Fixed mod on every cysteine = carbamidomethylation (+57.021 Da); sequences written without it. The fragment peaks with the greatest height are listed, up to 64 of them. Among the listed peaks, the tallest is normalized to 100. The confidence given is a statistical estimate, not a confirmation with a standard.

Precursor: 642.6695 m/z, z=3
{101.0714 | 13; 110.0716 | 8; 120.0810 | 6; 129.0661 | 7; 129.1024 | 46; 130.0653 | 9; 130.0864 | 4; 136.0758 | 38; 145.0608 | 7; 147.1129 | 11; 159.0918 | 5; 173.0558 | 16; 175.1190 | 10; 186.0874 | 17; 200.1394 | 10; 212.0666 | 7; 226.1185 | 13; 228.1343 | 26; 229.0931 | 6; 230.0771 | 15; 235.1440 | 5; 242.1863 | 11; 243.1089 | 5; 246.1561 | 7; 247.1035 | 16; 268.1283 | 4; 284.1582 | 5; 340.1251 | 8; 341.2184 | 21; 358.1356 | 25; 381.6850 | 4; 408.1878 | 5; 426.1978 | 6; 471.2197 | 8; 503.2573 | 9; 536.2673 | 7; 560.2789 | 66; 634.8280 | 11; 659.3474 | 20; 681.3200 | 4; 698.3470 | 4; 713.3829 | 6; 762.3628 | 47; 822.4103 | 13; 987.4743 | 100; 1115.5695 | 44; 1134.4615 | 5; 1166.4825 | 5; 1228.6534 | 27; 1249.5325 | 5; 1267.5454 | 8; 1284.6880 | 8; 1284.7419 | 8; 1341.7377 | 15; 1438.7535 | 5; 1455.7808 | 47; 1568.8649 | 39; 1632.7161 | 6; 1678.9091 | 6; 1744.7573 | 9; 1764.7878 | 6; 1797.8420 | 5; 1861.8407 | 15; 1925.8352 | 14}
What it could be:
  DGGQLNIIKPQPESSSGAK [firm]
Mods: none
Explained intensity: 64%
Bond coverage: 11 of 18
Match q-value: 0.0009
Stretches of unproven order: D1-G2, P10-Q11, P12-E13, S14-A18
Peak annotations:
{101.0714 | 13 <Imm-Q>; 110.0716 | 8 <?>; 120.0810 | 6 <?>; 129.0661 | 7 <int. GA>; 129.1024 | 46 <y1-H2O>; 130.0653 | 9 <?>; 130.0864 | 4 <y1-NH3>; 136.0758 | 38 <?>; 145.0608 | 7 <a2>; 147.1129 | 11 <y1>; 159.0918 | 5 <?>; 173.0558 | 16 <b2>; 175.1190 | 10 <?>; 186.0874 | 17 <int. GQ>; 200.1394 | 10 <y2-H2O>; 212.0666 | 7 <b3-H2O>; 226.1185 | 13 <int. PQ>; 228.1343 | 26 <int. LN>; 229.0931 | 6 <?>; 230.0771 | 15 <b3>; 235.1440 | 5 <?>; 242.1863 | 11 <int. IK>; 243.1089 | 5 <int. GGQ>; 246.1561 | 7 <?>; 247.1035 | 16 <?>; 268.1283 | 4 <?>; 284.1582 | 5 <?>; 340.1251 | 8 <b4-H2O>; 341.2184 | 21 <int. LNI>; 358.1356 | 25 <b4>; 381.6850 | 4 <y8++>; 408.1878 | 5 <?>; 426.1978 | 6 <?>; 471.2197 | 8 <b5>; 503.2573 | 9 <?>; 536.2673 | 7 <y6>; 560.2789 | 66 <?>; 634.8280 | 11 <?>; 659.3474 | 20 <?>; 681.3200 | 4 <b7-NH3>; 698.3470 | 4 <b7>; 713.3829 | 6 <?>; 762.3628 | 47 <y8>; 822.4103 | 13 <?>; 987.4743 | 100 <y10>; 1115.5695 | 44 <y11>; 1134.4615 | 5 <?>; 1166.4825 | 5 <?>; 1228.6534 | 27 <y12>; 1249.5325 | 5 <?>; 1267.5454 | 8 <?>; 1284.6880 | 8 <?>; 1284.7419 | 8 <?>; 1341.7377 | 15 <y13>; 1438.7535 | 5 <y14-NH3>; 1455.7808 | 47 <y14>; 1568.8649 | 39 <y15>; 1632.7161 | 6 <?>; 1678.9091 | 6 <y16-H2O>; 1744.7573 | 9 <?>; 1764.7878 | 6 <?>; 1797.8420 | 5 <?>; 1861.8407 | 15 <?>; 1925.8352 | 14 <?>}

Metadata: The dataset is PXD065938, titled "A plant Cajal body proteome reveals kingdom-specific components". The sample was obtained from Nicotiana benthamiana. Sample conditions: material: leaf; extract: streptavidin-enriched biotinylated proteins; treatment: biotin labelling; method: Q Exactive HF, top7; pooled peak list. Cleaved with trypsin. Fragment m/z values are singly charged equivalents where a charge could be assigned, and as recorded otherwise.